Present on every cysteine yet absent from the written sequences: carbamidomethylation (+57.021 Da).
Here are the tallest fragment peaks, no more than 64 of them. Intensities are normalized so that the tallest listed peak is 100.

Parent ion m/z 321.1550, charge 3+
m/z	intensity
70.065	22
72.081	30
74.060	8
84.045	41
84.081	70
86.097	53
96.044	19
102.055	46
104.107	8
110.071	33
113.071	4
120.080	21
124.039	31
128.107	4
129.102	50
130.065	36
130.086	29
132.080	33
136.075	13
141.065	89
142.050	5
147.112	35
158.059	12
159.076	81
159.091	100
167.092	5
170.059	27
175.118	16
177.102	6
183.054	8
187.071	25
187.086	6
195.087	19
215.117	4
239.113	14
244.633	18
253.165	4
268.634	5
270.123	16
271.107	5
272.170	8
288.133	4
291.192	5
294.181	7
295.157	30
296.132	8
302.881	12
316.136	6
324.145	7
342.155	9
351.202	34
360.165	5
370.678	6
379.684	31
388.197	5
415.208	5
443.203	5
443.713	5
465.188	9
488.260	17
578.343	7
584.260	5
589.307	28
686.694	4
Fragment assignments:
147.112 y1 +K
74.060 y1^2+
294.181 y2 +F
351.202 y3 +G
488.260 y4 +H
244.633 y4^2+
589.307 y5 +T
295.157 y5^2+
388.197 y6^2+ +W
187.071 b2 +GE
129.102 y1-H2O
130.086 y1-NH3
379.684 y6-NH3^2+
443.713 y7-H2O^2+
159.076 a2
296.132 internal THG
342.155 internal HGF
443.203 internal THGF
84.045 E-H2O immonium
84.081 K-NH3 immonium
102.055 E immonium
110.071 H immonium
120.080 F immonium
159.091 W immonium
Proposed sequence: GEWTHGFK (prob. 99%)
Calculated mass: 960.4454 Da
Mass error: -2.3 ppm
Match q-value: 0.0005
Observed mass: 960.443 Da

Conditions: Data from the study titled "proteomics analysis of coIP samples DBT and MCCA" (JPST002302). Species: Mus musculus. The sample: genotype: wild type; treatment: anti-MCCA antibody pull-down. Protein cleavage by trypsin. Precursors were fragmented using HCD; instrument: Q Exactive.